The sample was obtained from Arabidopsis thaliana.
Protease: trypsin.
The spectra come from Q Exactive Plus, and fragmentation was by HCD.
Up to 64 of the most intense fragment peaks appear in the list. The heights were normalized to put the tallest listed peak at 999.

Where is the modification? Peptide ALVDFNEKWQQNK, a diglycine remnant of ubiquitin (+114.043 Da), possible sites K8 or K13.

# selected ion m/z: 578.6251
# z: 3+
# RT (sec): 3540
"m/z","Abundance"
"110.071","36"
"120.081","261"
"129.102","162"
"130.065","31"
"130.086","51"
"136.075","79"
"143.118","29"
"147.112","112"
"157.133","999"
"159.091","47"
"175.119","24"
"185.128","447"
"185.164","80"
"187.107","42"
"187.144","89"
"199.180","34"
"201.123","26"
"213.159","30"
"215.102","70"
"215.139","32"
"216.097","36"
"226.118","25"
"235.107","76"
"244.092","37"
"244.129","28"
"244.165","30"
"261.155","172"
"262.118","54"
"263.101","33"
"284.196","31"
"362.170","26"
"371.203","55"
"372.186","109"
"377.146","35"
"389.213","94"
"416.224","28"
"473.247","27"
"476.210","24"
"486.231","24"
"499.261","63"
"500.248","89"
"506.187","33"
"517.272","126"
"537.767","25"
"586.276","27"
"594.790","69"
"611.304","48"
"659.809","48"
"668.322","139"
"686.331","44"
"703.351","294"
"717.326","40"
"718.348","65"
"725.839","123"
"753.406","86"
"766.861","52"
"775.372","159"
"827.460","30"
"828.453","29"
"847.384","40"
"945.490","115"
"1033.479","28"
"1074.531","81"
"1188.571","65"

Position of the modification: K8. Written out: ALVDFNEK(+114.04)WQQNK. Modification at K8 explains y1 at 147.112, y4 at 517.272 and y5 at 703.351; modification at K13 does not.

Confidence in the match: 99%
Annotation:
* 157.133 = a2
* 185.128 = b2
* 703.351 = y5
* 120.081 = Imm-F
* 261.155 = y2
* 129.102 = y1-H2O
* 775.372 = y11(2+)
* 668.322 = y9(2+)
* 517.272 = y4
* 725.839 = y10(2+)
* 945.490 = y6
* 147.112 = y1
* 372.186 = y3-NH3
* 389.213 = y3
* 500.248 = y4-NH3
* 1074.531 = y7
* 185.164 = internal-LV-CO
* 235.107 = internal-DF-CO
* 215.102 = internal-VD
* 594.790 = y8(2+)
* 1188.571 = y8
* 499.261 = y4-H2O
* 371.203 = y3-H2O
* 262.118 = internal-FN
* 766.861 = y11-NH3(2+)
* 130.086 = y1-NH3
* 659.809 = y9-NH3(2+)
* 159.091 = Imm-W
* 686.331 = y5-NH3
* 187.107 = internal-VD-CO
* 717.326 = y10-NH3(2+)
* 244.092 = internal-NE
* 216.097 = internal-NE-CO
* 377.146 = internal-DFN
* 506.187 = internal-DFNE
* 263.101 = internal-DF
* 284.196 = b3
* 213.159 = internal-LV
* 244.129 = y2-NH3
* 473.247 = y6(2+)
* 586.276 = y8-NH3(2+)
* 362.170 = internal-VDF
* 537.767 = y7(2+)
* 476.210 = internal-VDFN
* 486.231 = internal-NEK(+114.04)